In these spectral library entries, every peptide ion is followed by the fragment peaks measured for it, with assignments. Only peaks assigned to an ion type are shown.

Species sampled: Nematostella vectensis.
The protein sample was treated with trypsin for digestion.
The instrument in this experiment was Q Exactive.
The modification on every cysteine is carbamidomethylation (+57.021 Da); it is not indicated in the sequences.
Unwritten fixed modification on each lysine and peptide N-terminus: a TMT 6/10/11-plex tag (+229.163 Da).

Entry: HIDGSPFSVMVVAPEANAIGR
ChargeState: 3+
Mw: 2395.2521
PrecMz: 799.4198
mz: [104.052, 110.070, 120.079, 158.090, 171.147, 175.116, 199.105, 199.141, 203.119, 217.131, 227.100, 230.167, 231.113, 232.137, 245.125, 298.136, 314.146, 332.156, 345.221, 367.225, 412.178, 416.257, 480.307, 483.214, 530.298, 595.333, 601.334, 652.354, 711.388, 721.374, 730.374, 739.384, 810.401, 818.426, 827.426, 836.435, 898.463, 955.509, 983.502, 997.530, 1042.537, 1052.523, 1070.534, 1096.597, 1141.605, 1151.590, 1169.601, 1227.635, 1300.639]
I: [9, 6, 4, 2, 2, 8, 3, 2, 5, 3, 4, 13, 4, 4, 2, 4, 19, 4, 2, 4, 3, 2, 3, 5, 2, 9, 13, 2, 3, 18, 4, 35, 2, 7, 65, 5, 29, 11, 18, 26, 4, 100, 26, 9, 7, 38, 15, 6, 9]
ann: ["imm. M", "imm. H", "imm. F", "y1-17", "internal VV-28", "y1", "internal PE-28", "internal VV", "internal VM-28", "internal PF-28", "internal PE", "cleaved tag", "internal VM", "y2", "internal PF", "internal APE", "internal SPF-18", "internal SPF", "y3", "b1", "internal PEAN", "y4", "b2", "internal PEANA", "y5", "b3", "y6", "b4", "a5", "b5-18", "y7", "b5", "y8-17", "b6-18", "y8", "b6", "y9", "a7", "b7", "y10", "a8", "b8-18", "b8", "y11", "a9", "b9-18", "b9", "y12", "b10"]
Estimated confidence: almost certain, 99%

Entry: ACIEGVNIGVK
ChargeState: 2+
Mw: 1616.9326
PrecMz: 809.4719
mz: [133.043, 230.169, 273.211, 301.206, 376.274, 433.241, 461.237, 475.342, 532.363, 546.326, 574.320, 645.447, 675.368, 703.363, 759.491, 760.383, 915.579, 973.494, 1044.622, 1086.578]
I: [10, 100, 9, 14, 35, 5, 19, 6, 22, 7, 8, 6, 3, 13, 9, 9, 7, 8, 5, 4]
ann: ["imm. C(cam)", "cleaved tag", "a1", "b1", "y1", "a2", "b2", "y2", "y3", "a3", "b3", "y4", "a4", "b4", "y5", "b5", "y7", "b7", "y8", "b8"]
Estimated confidence: almost certain, 99%